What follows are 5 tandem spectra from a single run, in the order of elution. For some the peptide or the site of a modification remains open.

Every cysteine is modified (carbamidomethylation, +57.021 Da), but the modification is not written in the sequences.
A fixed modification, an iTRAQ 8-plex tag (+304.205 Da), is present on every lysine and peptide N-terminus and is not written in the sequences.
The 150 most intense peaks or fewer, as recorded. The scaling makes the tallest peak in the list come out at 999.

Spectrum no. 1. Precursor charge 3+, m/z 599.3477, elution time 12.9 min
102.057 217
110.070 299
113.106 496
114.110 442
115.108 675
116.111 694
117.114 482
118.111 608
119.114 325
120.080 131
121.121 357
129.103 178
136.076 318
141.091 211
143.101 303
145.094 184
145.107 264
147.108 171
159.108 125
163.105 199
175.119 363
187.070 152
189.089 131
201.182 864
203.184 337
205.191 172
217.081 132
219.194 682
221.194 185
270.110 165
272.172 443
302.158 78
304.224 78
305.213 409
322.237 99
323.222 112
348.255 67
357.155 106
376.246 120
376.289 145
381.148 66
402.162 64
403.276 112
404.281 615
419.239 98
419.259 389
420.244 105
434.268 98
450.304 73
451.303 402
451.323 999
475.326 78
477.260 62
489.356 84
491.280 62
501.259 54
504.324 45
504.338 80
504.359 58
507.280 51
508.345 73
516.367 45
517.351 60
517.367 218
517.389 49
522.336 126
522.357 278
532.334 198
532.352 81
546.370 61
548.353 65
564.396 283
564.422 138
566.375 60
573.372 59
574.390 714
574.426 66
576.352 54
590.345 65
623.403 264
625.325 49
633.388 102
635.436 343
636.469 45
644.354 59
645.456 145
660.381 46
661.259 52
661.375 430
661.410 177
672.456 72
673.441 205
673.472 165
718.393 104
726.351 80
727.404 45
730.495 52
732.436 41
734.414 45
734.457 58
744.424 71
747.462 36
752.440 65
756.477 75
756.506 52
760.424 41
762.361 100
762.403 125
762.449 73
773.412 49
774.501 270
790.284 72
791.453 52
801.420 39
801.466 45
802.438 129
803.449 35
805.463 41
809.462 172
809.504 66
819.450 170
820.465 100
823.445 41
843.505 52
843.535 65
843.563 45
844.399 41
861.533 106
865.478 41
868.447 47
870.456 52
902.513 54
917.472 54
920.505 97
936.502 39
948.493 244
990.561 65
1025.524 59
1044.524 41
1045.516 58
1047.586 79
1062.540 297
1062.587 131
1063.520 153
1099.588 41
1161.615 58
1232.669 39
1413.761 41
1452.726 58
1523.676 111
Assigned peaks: y1 +K 451.323, y2 +I 564.396, y3 +A 635.436, b1 +N 419.259, b2 +L 532.334, b3 +E 661.375, b5 +TG 819.450, b6 +E 948.493, b7 +N 1062.540, b8 +V 1161.615, b3-NH3 644.354, b4-H2O 744.424, b5-NH3 802.438, b7-H2O 1044.524, b7-NH3 1045.516, a2 504.338, a3 633.388, a5 791.453, internal-TGEN 402.162, tag ion 305.213, tag reporter 113.106, tag reporter 114.110, tag reporter 115.108, tag reporter 116.111, tag reporter 117.114, tag reporter 118.111, tag reporter 119.114, tag reporter 121.121
Match: NLETGENVAIK, near certain, 98%
Share of listed intensity explained: 35%; Backbone bonds with an ion: 9 of 10

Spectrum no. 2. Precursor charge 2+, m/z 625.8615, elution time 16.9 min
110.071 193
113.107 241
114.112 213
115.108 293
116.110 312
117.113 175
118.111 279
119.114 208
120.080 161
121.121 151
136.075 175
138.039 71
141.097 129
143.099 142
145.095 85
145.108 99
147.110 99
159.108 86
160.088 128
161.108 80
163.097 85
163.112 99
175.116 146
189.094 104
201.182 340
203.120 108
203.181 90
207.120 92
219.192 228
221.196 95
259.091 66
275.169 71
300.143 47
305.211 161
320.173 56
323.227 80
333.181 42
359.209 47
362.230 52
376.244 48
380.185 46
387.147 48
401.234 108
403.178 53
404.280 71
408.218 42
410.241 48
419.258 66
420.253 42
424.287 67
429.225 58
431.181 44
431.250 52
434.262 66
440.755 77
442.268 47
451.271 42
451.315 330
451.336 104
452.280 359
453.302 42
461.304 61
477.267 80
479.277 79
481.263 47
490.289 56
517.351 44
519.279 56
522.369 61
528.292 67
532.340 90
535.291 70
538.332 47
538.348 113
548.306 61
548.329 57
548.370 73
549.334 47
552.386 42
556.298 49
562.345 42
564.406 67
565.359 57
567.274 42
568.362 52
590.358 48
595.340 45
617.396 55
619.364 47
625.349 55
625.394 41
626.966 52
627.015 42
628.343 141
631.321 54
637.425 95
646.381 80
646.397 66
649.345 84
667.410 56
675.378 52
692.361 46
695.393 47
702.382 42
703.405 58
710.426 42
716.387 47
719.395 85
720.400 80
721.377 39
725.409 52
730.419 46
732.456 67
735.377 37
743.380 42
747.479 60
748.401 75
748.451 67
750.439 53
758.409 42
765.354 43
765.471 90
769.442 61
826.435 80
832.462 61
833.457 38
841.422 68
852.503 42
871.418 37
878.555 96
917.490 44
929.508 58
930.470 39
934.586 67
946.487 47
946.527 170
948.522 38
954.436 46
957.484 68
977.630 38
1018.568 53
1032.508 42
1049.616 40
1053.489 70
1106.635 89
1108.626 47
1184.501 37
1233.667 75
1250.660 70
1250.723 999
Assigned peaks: y1 +R 175.116, y4 +VMN 519.279, y6 +SI 719.395, y7 +L 832.462, b1 +N 419.258, b2 +L 532.340, b3 +S 619.364, b4 +I 732.456, y3-NH3 403.178, precursor 1250.723, tag ion 305.211, tag reporter 113.107, tag reporter 114.112, tag reporter 115.108, tag reporter 116.110, tag reporter 117.113, tag reporter 118.111, tag reporter 119.114, tag reporter 121.121, y6+i 720.400
Match: NLSIVMNR, toss-up, 50%

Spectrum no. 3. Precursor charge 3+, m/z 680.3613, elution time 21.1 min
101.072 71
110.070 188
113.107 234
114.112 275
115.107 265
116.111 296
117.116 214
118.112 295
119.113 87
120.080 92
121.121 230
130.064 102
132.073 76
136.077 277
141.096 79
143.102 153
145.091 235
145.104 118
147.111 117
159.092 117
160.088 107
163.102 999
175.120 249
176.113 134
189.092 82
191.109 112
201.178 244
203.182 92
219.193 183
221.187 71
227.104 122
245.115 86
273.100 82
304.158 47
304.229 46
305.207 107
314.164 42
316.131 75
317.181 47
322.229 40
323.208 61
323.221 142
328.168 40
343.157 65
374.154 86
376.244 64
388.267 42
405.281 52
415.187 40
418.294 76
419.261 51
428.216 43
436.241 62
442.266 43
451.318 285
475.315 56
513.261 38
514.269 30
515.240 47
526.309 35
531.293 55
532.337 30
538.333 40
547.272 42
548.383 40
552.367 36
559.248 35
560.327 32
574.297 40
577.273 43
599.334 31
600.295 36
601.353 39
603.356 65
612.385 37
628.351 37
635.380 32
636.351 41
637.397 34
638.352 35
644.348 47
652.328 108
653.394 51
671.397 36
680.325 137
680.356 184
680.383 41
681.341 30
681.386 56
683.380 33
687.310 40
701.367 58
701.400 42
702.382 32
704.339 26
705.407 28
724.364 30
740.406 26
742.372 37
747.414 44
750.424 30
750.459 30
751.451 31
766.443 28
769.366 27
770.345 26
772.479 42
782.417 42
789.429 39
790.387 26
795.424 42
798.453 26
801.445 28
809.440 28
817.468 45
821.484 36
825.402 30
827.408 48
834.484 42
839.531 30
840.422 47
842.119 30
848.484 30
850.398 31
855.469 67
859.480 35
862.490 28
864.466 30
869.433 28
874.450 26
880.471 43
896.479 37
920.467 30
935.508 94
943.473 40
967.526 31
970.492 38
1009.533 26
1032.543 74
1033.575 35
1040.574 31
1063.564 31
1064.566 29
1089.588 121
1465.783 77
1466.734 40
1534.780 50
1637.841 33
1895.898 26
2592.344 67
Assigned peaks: -
Match: no reliable match

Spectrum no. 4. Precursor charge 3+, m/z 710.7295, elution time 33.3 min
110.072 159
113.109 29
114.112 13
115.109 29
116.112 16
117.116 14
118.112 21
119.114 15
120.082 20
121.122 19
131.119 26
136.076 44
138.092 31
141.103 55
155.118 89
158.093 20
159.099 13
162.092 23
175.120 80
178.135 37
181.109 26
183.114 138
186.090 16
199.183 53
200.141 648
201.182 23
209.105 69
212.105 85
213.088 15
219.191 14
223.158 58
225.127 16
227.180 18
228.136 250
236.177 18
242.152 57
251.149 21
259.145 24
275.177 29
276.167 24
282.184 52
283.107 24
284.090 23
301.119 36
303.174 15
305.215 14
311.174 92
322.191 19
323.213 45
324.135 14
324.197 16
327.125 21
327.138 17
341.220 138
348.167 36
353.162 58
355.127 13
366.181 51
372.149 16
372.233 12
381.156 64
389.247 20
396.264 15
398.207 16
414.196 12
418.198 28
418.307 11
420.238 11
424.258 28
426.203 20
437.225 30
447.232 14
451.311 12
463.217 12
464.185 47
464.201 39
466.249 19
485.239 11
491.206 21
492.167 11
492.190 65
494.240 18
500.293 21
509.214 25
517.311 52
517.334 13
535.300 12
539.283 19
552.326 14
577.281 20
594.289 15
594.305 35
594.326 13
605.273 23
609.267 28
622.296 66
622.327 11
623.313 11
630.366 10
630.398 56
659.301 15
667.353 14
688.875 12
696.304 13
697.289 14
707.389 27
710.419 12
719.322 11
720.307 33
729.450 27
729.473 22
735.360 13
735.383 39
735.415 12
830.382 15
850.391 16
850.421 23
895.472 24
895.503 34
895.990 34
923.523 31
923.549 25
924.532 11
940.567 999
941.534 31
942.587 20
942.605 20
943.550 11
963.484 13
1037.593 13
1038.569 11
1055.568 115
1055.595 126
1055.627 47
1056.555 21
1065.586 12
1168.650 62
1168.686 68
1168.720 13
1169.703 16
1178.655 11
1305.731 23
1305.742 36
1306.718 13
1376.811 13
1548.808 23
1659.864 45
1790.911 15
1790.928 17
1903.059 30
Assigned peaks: -
Match: unidentified

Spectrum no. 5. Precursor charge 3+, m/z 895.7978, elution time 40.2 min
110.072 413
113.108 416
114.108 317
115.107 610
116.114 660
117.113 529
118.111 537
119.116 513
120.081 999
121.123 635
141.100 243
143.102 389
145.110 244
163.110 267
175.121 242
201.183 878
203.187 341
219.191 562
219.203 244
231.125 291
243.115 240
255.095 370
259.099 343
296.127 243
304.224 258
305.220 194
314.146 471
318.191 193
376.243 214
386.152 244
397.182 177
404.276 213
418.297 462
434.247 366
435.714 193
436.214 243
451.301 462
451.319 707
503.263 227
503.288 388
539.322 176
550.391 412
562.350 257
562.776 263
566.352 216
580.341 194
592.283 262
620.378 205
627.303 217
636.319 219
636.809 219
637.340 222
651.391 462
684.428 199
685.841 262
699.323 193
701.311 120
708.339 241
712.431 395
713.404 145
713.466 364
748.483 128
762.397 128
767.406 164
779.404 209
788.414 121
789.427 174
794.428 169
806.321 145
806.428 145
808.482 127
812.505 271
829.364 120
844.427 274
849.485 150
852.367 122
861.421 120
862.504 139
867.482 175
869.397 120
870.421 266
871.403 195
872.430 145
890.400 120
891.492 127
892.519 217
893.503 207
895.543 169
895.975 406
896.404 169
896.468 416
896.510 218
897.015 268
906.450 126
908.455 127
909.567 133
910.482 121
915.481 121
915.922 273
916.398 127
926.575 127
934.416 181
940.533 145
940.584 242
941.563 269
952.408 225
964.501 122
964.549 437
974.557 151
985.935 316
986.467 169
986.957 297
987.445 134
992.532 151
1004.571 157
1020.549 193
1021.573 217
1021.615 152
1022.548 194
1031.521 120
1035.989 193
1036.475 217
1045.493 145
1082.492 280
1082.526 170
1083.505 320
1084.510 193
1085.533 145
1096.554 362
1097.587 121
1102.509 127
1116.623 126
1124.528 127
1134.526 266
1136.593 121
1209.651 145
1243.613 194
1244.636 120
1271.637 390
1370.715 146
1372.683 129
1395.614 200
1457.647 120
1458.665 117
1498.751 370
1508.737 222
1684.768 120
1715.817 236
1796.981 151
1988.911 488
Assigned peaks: -
Match: unknown

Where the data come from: The sample comes from Arachis hypogaea. Digestion of the proteins employed trypsin. What were the spectra measured on? TripleTOF 5600.